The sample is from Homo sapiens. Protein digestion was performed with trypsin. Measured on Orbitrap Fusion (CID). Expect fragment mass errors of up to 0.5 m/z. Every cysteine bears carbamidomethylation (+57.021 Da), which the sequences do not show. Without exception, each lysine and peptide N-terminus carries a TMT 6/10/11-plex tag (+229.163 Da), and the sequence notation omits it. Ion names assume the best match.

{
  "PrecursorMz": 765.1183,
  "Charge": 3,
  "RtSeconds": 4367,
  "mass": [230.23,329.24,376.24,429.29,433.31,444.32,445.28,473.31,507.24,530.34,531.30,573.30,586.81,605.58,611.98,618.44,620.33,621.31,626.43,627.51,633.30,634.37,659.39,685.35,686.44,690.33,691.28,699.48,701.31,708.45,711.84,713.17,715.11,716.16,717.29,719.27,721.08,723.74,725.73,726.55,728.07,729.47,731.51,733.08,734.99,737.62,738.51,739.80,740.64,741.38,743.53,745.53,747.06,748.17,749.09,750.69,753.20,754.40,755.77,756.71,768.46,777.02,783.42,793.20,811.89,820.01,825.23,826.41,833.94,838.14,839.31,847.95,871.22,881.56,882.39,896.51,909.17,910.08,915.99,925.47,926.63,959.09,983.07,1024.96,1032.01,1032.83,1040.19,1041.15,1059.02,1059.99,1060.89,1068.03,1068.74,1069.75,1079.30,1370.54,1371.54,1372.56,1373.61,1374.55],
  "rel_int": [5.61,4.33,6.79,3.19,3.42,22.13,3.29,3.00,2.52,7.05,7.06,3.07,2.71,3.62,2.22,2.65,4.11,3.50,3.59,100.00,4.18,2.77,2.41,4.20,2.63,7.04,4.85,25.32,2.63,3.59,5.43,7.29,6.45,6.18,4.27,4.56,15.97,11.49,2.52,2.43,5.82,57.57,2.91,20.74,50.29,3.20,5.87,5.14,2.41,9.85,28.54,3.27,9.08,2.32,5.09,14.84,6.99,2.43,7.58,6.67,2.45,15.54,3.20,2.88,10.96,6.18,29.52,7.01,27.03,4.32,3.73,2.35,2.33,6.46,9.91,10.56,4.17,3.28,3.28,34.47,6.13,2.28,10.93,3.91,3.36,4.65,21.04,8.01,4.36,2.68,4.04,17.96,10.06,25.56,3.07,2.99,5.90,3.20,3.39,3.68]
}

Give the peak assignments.
y1 +K 376.24
y2 +G 433.31
y3 +P 530.34
y7 896.51
y11(2+) 777.02
y15(2+) 983.07
b1 +V 329.24
b2 +D 444.32
b3 +S 531.30
b5 +PL 741.38
b9(2+) 699.48
b10(2+) +A 734.99
b11(2+) +P 783.42
y8(2+) or y4 627.51
b12(2+) or y12(2+) 833.94
b13(2+) or y13(2+) 882.39
b7 or y14(2+) 925.47
b2 13C 445.28

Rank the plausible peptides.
{"VDSPLPSDKAPTPPGK": "99%"}

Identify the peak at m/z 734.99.
m/z 734.99 corresponds to b10(2+), i.e. the first 10 residues (VDSPLPSDKA), charge 2+.

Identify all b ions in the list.
b1, b2, b3, b5, b9, b10 and b11.